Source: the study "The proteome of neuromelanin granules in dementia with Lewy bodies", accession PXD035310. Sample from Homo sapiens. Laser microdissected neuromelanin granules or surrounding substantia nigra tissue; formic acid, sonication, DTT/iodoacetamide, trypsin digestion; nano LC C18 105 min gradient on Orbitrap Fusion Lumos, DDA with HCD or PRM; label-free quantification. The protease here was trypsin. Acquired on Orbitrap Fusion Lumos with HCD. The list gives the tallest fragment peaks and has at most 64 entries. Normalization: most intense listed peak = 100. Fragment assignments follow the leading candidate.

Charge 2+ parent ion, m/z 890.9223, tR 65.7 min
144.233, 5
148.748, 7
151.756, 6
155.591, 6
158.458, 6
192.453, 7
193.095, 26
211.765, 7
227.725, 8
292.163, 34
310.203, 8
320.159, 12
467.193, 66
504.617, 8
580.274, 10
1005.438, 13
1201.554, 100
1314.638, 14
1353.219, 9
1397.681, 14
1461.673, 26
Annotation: 1005.438 -> y8 | 1201.554 -> y10 | 1314.638 -> y11 | 1461.673 -> y12 | 320.159 -> b2 | 467.193 -> b3 | 580.274 -> b4 | 1397.681 -> y12-64 | 193.095 -> a1 | 292.163 -> a2
Proposed sequence: [+57.0215]-YVM[+15.9949]LPVADQDQC[+57.0215]IR
Probability correct: 35%
Other contenders: anything else 65%